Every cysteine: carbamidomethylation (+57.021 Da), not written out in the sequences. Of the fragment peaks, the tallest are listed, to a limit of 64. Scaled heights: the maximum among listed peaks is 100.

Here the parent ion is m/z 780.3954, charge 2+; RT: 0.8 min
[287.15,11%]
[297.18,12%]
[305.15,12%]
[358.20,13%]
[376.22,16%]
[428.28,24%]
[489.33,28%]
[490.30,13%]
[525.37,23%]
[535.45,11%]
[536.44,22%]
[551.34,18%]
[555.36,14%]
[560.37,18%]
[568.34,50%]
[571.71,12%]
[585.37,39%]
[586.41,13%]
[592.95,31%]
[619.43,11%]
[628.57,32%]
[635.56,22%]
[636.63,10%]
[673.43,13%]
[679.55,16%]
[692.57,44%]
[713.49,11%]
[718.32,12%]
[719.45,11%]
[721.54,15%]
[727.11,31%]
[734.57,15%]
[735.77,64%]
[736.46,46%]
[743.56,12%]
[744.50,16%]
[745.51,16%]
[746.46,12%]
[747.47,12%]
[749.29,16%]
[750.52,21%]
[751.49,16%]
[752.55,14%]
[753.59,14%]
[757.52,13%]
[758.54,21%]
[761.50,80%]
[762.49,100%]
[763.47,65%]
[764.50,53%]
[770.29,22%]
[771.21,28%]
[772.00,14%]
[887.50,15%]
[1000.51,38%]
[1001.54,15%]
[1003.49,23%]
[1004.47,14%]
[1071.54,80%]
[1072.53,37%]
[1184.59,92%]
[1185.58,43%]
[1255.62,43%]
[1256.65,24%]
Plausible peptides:
1) IETREEELALAQSA - 99%
Precursor error: -4.9 ppm
Explained intensity: 37%
Bond coverage: 6 of 13
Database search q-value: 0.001
Neutral mass: 1558.776 Da
Order not fixed by the main ion series: I1-E7, S13-A14
Peaks accounted for: y3-H2O (287.15) | y3 (305.15) | y4-H2O (358.20) | y4 (376.22) | y5 (489.33) | b9^2+ (536.44) | y6 (560.37) | b10^2+ (592.95) | b11^2+ (628.57) | y7 (673.43) | b12^2+ (692.57) | b7 (887.50) | b8 (1000.51) | b8 13C (1001.54) | b9 (1071.54) | b9 13C (1072.53) | b10 (1184.59) | b10 13C (1185.58) | b11 (1255.62) | b11 13C (1256.65)

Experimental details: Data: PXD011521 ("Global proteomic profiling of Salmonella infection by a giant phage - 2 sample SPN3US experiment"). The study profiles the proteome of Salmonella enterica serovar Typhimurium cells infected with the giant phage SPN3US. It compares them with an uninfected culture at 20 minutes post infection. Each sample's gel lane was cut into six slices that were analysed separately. Digestion enzyme: trypsin. Instrument = LTQ Orbitrap Velos. Fragment m/z values are accurate only to about 0.5.